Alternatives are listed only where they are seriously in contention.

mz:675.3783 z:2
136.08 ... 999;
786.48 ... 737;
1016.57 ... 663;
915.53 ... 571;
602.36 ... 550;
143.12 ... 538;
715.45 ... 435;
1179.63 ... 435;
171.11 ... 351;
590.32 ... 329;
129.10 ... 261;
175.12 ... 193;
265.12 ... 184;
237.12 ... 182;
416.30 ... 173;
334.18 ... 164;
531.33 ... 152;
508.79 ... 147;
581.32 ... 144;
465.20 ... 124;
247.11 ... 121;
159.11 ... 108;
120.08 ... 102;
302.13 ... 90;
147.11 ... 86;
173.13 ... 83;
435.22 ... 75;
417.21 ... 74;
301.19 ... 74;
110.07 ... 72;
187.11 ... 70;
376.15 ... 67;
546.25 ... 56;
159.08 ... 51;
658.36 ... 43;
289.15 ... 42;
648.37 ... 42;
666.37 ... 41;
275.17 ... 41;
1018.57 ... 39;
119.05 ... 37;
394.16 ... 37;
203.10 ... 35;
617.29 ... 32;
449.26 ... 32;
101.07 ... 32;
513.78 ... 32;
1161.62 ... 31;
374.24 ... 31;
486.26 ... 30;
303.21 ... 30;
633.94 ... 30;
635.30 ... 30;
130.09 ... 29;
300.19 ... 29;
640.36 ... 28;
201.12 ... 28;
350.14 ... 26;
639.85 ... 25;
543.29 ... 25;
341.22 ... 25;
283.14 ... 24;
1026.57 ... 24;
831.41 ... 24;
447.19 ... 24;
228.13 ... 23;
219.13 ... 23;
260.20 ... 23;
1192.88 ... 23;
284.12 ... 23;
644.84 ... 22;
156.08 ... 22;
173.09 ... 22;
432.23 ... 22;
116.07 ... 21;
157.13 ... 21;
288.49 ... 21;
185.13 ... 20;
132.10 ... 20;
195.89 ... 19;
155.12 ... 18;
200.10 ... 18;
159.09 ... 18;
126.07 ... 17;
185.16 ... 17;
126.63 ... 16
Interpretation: AVYTEAIADIKR, 0.99
Mods: none | Elemental formula: C60H100N16O19 | Precursor mass error: +5.2 ppm | Share of listed intensity explained: 80% | Backbone bonds with an ion: 10 of 11
Peak identities: 136.08 [imm. Y], 143.12 [a2], 157.13 [internal AI-CO], 171.11 [b2], 175.12 [y1], 185.13 [internal AI], 237.12 [internal YT-CO], 247.11 [internal YT-H2O], 265.12 [internal YT], 284.12 [internal TEA-H2O], 302.13 [internal TEA], 303.21 [y2], 334.18 [b3], 376.15 [internal YTE-H2O], 394.16 [internal YTE], 416.30 [y3], 417.21 [b4-H2O], 435.22 [b4], 449.26 [y8-H2O^2], 465.20 [internal YTEA], 508.79 [y9^2], 531.33 [y4], 546.25 [b5-H2O], 581.32 [y10-H2O^2], 590.32 [y10^2], 602.36 [y5], 617.29 [b6-H2O], 635.30 [b6], 666.37 [p-H2O^2], 715.45 [y6], 786.48 [y7], 915.53 [y8], 1016.57 [y9], 1161.62 [y10-H2O], 1179.63 [y10]

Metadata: organism=Homo sapiens. The sample: strain: SUP-B15; material: cells; extract: HLA class I bound peptides (immunoprecipitation); method: Q Exactive. Fragmentation used: HCD.